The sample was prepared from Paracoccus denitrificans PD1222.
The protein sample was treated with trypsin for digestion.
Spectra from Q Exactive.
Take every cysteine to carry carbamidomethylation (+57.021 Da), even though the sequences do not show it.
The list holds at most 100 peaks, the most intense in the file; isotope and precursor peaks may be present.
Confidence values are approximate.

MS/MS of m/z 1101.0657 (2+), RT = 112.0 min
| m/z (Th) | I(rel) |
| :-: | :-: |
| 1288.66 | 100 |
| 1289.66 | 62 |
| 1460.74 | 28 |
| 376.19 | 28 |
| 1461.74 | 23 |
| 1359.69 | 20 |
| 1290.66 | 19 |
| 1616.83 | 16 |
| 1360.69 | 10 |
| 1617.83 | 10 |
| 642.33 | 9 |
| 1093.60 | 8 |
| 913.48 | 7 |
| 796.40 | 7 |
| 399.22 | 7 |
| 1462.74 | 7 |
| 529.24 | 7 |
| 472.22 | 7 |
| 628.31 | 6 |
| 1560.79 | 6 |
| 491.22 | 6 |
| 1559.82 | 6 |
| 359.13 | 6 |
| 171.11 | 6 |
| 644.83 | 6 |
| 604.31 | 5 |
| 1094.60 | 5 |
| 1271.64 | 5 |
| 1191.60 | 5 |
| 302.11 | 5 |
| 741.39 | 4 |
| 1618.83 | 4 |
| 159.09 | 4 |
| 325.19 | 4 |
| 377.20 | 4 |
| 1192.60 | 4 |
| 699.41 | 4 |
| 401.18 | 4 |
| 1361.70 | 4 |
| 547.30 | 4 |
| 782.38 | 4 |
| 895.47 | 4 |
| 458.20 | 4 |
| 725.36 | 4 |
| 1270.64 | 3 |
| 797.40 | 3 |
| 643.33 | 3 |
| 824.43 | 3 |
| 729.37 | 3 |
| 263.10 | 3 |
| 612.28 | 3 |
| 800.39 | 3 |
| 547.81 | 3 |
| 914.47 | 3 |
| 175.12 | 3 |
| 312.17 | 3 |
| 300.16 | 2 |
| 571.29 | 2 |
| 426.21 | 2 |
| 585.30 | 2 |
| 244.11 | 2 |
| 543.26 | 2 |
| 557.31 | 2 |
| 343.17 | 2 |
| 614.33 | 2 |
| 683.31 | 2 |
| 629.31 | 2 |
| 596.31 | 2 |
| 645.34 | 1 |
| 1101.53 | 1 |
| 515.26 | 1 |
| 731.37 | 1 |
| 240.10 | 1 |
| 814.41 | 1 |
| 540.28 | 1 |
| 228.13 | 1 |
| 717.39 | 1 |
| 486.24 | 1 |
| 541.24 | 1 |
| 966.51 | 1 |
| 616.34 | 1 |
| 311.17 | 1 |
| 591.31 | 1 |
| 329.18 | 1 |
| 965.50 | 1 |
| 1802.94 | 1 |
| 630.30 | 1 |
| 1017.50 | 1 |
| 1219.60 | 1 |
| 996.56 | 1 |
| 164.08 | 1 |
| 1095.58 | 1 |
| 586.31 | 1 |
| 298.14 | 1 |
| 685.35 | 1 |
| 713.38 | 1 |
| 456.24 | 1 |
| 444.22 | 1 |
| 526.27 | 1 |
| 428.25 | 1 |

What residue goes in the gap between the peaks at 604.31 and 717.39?
Between the peaks lies a gap of 113.08, matching leucine or isoleucine (L/I), for which the residue mass is 113.08.

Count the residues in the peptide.
Residues: 21.

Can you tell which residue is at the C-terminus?
R (arginine).

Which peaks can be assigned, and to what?
159.09: immonium W, 171.11: b2, 175.12: y1, 244.11: internal WG, 300.16: internal AID, 302.11: internal DW, 329.18: internal GVTA, 343.17: internal WGV, 359.13: internal DWG, 376.19: y4, 377.20: y4 iso1, 399.22: b4, 444.22: internal WGVT, 458.20: internal DWGV, 472.22: internal IDWG, 486.24: internal AIDW, 491.22: y5, 557.31: a5, 585.30: b5, 596.31: y11++, 604.31: y6, 614.33: a6, 642.33: b6, 643.33: b6 iso1, 644.83: y12++, 685.35: internal PPETFI, 717.39: y7, 741.39: b7, 824.43: b8-H2O, 895.47: b9-H2O, 913.48: b9, 914.47: b9 iso1, 965.50: y9, 966.51: y9 iso1, 1191.60: y11, 1192.60: y11 iso1, 1270.64: y12-H2O, 1271.64: y12-NH3, 1288.66: y12, 1289.66: y12 iso1, 1290.66: y12 iso2, 1359.69: y13, 1360.69: y13 iso1, 1361.70: y13 iso2, 1460.74: y14, 1461.74: y14 iso1, 1462.74: y14 iso2, 1559.82: y15, 1616.83: y16, 1617.83: y16 iso1, 1618.83: y16 iso2

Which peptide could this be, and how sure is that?
VAIDWGVTAPPETFIIDGSGR
ID confidence: firm
Other contenders: nothing close

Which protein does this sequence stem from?
Thiol:disulfide interchange protein DsbE homolog (ccmG, P52236), residues 130 to 150.

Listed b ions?
b2, b4, b5, b6, b7 and b9.